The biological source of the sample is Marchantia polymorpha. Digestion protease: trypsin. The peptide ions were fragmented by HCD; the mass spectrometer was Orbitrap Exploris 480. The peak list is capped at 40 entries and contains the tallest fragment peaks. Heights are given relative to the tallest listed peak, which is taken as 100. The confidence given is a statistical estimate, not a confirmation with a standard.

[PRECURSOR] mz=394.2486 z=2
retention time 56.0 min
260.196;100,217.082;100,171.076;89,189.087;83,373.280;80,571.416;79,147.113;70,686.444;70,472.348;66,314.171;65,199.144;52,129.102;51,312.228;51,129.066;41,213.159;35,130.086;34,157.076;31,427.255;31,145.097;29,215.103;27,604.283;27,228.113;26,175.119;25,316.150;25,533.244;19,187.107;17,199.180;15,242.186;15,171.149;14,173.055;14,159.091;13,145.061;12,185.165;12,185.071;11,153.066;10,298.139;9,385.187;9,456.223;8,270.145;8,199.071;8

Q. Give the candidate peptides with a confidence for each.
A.
* TDVVLLK: very strong, 99%

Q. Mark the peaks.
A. 129.102: y1-H2O, 130.086: y1-NH3, 147.113: y1, 171.149: internal VV-CO, 185.165: internal VL-CO, 187.107: internal DV-CO, 189.087: a2, 199.071: b2-H2O, 199.144: internal VV, 213.159: internal VL, 215.103: internal DV, 217.082: b2, 242.186: y2-H2O, 260.196: y2, 298.139: b3-H2O, 312.228: internal VVL, 314.171: internal DVV, 316.150: b3, 373.280: y3, 427.255: internal DVVL, 472.348: y4, 571.416: y5, 686.444: y6

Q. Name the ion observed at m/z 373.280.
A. The signal at m/z 373.280 corresponds to y3, namely the last 3 residues (LLK), charge 1+.

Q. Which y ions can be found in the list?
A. y1, y2, y3, y4, y5 and y6.

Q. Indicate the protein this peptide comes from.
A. CRAL-TRIO domain-containing protein (AXG93_725s1210, A0A176WGG7), residues 406 to 412.